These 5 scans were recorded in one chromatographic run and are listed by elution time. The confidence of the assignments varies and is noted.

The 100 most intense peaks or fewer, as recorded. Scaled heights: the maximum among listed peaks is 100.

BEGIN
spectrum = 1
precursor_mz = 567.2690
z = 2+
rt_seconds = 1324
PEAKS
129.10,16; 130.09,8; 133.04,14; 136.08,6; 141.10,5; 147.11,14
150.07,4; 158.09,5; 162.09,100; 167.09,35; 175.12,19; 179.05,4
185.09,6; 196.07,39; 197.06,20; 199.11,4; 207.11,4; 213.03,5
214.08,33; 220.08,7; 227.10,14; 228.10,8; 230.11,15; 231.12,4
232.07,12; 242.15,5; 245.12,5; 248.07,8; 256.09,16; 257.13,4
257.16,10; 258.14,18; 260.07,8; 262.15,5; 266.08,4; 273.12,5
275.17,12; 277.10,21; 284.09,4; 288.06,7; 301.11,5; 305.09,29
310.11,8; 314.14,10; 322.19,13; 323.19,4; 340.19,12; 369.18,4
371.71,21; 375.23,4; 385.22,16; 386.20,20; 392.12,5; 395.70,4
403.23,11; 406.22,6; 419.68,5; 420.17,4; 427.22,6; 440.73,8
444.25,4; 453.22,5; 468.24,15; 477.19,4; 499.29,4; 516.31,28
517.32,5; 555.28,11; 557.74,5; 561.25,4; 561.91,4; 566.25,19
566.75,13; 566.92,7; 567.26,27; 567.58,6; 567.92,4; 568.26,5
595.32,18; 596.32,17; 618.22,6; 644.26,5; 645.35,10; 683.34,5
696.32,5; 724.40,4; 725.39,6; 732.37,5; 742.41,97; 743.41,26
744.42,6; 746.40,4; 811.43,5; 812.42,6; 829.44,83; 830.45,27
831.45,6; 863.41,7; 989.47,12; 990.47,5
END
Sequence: (+57.02)-SC(+57.02)SPELQQK
Probability correct: 75%
Other contenders: none found
Marked peaks: y1 = 147.11; y2 = 275.17; y3 = 403.23; y4 = 516.31; y5 = 645.35; y6 = 742.41; y6++ = 371.71; y7 = 829.44; y8 = 989.47; b2 = 305.09; b3 = 392.12; b5 = 618.22; y1-H2O = 129.10; y1-NH3 = 130.09; y2-H2O = 257.16; y2-NH3 = 258.14; y3-H2O = 385.22; y3-NH3 = 386.20; y4-NH3 = 499.29; y6-H2O = 724.40; y6-NH3 = 725.39; y7-H2O = 811.43; y7-NH3 = 812.42; y7-H2O++ = 406.22; a2 = 277.10; int(SPE) = 314.14; int(PEL) = 340.19; int(SPEL) = 427.22; int(PELQ) = 468.24; immonium C(cam) = 133.04; y4 13C = 517.32; y6 13C = 743.41; y6 13C2 = 744.42; y7 13C = 830.45; y7 13C2 = 831.45; y8 13C = 990.47

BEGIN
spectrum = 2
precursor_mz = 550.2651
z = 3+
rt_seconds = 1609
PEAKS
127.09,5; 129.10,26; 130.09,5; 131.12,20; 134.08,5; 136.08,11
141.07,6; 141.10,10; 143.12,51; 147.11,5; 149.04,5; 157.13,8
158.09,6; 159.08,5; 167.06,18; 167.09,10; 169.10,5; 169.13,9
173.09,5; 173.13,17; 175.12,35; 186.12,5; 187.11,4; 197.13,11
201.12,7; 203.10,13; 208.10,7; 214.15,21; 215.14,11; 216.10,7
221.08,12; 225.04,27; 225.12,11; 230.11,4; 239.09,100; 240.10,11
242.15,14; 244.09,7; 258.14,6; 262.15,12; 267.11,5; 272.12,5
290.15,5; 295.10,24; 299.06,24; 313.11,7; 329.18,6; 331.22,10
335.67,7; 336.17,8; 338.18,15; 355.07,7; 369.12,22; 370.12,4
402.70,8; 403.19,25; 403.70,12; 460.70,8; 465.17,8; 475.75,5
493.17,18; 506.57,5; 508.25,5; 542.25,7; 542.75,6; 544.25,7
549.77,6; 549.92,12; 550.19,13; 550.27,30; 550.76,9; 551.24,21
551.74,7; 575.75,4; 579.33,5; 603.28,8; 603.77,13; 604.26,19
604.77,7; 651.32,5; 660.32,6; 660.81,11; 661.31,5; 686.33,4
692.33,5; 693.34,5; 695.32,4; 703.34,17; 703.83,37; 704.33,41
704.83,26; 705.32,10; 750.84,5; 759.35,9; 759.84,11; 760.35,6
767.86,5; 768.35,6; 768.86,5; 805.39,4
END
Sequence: LQSIGTEN(+0.98)TEEN(+0.98)RR
Probability correct: 90%
Other contenders: none found
Molecular formula: C65H109N21O29
Matched intensity: 27%
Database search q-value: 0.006
Order taken from the database: T6-E7, E10-N12
Marked peaks: y1 = 175.12; y2 = 331.22; y5 = 704.33; y6 = 805.39; y6++ = 403.19; y7++ = 460.70; y9++ = 575.75; y10++ = 604.26; y11++ = 660.81; y13++ = 768.35; b2 = 242.15; b3 = 329.18; y1-NH3 = 158.09; y5-H2O = 686.33; y12-H2O++ = 695.32; y13-H2O++ = 759.35; y13-NH3++ = 759.84; b2-NH3 = 225.12; a2 = 214.15; p+++ = 550.27; int(SIG) = 258.14; y6++ 13C = 403.70; y10++ 13C = 604.77; y11++ 13C = 661.31; y13-NH3++ 13C = 760.35; y13++ 13C = 768.86

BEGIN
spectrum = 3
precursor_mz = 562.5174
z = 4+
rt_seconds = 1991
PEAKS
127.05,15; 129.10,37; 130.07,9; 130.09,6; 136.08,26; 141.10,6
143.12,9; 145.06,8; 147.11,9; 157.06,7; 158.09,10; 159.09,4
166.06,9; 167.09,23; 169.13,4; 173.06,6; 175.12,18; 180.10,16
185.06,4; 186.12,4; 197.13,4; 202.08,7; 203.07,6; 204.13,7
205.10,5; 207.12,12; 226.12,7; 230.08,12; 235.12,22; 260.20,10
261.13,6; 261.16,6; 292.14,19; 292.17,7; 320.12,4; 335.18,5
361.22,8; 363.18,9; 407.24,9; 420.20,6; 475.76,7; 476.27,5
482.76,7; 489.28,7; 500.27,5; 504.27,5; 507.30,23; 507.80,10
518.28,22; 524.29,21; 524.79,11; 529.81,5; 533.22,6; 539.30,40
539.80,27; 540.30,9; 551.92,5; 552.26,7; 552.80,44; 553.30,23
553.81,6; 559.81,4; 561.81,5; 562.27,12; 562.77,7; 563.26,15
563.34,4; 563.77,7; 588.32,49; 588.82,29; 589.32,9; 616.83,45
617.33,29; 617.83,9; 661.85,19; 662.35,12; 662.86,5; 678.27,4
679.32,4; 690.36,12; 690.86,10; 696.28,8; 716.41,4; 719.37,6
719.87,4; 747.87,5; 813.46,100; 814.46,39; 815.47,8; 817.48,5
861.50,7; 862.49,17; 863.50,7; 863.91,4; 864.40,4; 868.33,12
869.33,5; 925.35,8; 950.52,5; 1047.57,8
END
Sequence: (+57.02)-GDYKDSSDFGAPHPQVQSVR
Probability correct: 55%
Other contenders: GD(+57.02)YKDSSDFGAPHPQVQSVR (5%)
Marked peaks, assuming the first: y1 = 175.12; y3 = 361.22; y4 = 489.28; y6 = 716.41; y7 = 813.46; y7++ = 407.24; y8 = 950.52; y8++ = 475.76; y9 = 1047.57; y9++ = 524.29; y10++ = 559.81; y11++ = 588.32; y12++ = 661.85; y13++ = 719.37; y16++ = 863.91; b2 = 230.08; b8 = 925.35; y1-NH3 = 158.09; a2 = 202.08; int(GAP) = 226.12; int(DFG) = 320.12; int(HPQ) = 363.18; immonium Y = 136.08; y8++ 13C = 476.27; y9++ 13C = 524.79; y11++ 13C = 588.82; y11++ 13C2 = 589.32; y12++ 13C = 662.35; y12++ 13C2 = 662.86; y13++ 13C = 719.87; y7 13C = 814.46; y7 13C2 = 815.47; y16++ 13C = 864.40

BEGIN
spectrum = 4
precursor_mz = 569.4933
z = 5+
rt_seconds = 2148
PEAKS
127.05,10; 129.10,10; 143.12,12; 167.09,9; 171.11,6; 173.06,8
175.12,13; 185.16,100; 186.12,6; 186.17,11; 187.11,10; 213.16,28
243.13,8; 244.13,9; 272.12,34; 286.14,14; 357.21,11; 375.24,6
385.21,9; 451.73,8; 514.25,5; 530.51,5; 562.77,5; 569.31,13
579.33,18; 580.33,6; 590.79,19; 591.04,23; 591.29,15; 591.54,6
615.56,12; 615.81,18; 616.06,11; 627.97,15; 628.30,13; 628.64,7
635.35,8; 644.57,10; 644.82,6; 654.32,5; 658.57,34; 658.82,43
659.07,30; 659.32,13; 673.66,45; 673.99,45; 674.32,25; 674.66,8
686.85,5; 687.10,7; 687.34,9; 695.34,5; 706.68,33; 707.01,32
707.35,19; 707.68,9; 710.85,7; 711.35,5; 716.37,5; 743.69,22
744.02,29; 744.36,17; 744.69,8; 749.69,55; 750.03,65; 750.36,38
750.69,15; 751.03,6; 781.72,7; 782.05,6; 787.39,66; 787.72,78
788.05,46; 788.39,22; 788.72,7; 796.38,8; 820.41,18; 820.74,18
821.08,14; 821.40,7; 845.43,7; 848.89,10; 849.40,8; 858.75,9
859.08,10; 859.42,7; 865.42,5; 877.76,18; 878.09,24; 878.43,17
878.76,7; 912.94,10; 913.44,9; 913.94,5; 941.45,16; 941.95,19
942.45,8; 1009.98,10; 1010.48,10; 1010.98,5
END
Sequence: VLGDVIEVHGKHEE(+57.02)RQDEHGFISR
Probability correct: 20%
Other contenders: VLGDVIEVHGKHEERQDE(+57.02)HGFISR (15%); VLGDVIEVHGKHEERQD(+57.02)EHGFISR (15%); VLGDVIEVHGKHE(+57.02)ERQDEHGFISR (10%)
Marked peaks, assuming the first: y1 = 175.12; y3 = 375.24; y5 = 579.33; y7 = 845.43; y13++ = 848.89; y14++ = 912.94; y15++ = 941.45; y15+++ = 627.97; y16++ = 1009.98; y16+++ = 673.66; y17+++ = 706.68; y18+++ = 749.69; y19+++ = 787.39; y20+++ = 820.41; y21+++ = 858.75; y22+++ = 877.76; b2 = 213.16; b4 = 385.21; a2 = 185.16; a4 = 357.21; int(LG-CO) = 143.12; int(LG) = 171.11; int(GD) = 173.06; int(GK) = 186.12; int(IE) = 243.13; int(GDV) = 272.12; int(LGD) = 286.14; a2 13C = 186.17; y5 13C = 580.33; y15+++ 13C = 628.30; y15+++ 13C2 = 628.64; y16+++ 13C = 673.99; y16+++ 13C2 = 674.32; y16+++ 13C3 = 674.66; y17+++ 13C = 707.01; y17+++ 13C2 = 707.35; y17+++ 13C3 = 707.68; y18+++ 13C = 750.03; y18+++ 13C2 = 750.36; y18+++ 13C3 = 750.69; y19+++ 13C = 787.72; y19+++ 13C2 = 788.05; y19+++ 13C3 = 788.39; y20+++ 13C = 820.74; y20+++ 13C2 = 821.08; y20+++ 13C3 = 821.40; y13++ 13C = 849.40; y21+++ 13C = 859.08; y21+++ 13C2 = 859.42; y22+++ 13C = 878.09; y22+++ 13C2 = 878.43; y22+++ 13C3 = 878.76; y14++ 13C = 913.44; y14++ 13C2 = 913.94; y15++ 13C = 941.95; y15++ 13C2 = 942.45; y16++ 13C = 1010.48; y16++ 13C2 = 1010.98

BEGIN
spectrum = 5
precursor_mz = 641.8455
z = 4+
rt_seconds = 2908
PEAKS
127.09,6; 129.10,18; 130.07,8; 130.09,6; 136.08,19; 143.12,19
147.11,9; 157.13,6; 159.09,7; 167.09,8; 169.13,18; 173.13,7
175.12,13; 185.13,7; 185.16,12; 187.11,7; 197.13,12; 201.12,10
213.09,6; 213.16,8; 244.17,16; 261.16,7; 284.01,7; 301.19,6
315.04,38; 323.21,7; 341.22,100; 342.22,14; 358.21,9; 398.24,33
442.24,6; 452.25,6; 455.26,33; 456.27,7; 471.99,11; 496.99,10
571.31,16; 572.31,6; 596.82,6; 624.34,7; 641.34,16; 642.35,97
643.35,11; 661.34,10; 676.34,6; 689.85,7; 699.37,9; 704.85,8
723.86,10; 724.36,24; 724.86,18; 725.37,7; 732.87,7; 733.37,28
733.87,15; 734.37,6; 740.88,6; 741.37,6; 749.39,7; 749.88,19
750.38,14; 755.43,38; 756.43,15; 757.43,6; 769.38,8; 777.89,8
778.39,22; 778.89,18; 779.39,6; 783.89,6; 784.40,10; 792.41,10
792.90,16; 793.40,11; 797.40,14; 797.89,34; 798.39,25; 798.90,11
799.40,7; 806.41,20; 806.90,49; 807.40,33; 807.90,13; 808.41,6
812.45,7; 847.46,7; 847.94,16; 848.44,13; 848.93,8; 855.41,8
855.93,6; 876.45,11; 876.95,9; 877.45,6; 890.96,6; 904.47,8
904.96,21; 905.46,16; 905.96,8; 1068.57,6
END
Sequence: EGGLLTLAGAKAALDGTPGMIGYGMAK selected as M+1
Probability correct: 65%
Other contenders: none found
Marked peaks: y1 = 147.11; y18++ = 876.45; y19++ = 904.96; b6 = 571.31; b8 = 755.43; b9 = 812.45; b19++ = 847.46; y1-H2O = 129.10; y1-NH3 = 130.09; y2-NH3 = 201.12; b5-H2O = 452.25; b20-NH3++ = 904.47; immonium Y = 136.08; b6 13C = 572.31; b8 13C = 756.43; y18++ 13C = 876.95; y18++ 13C2 = 877.45; y19++ 13C = 905.46; y19++ 13C2 = 905.96

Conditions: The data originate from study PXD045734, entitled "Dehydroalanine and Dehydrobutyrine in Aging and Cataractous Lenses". The sample derives from Homo sapiens. Digestion was done with trypsin. The peptide ions were fragmented by HCD; the mass spectrometer was Q Exactive.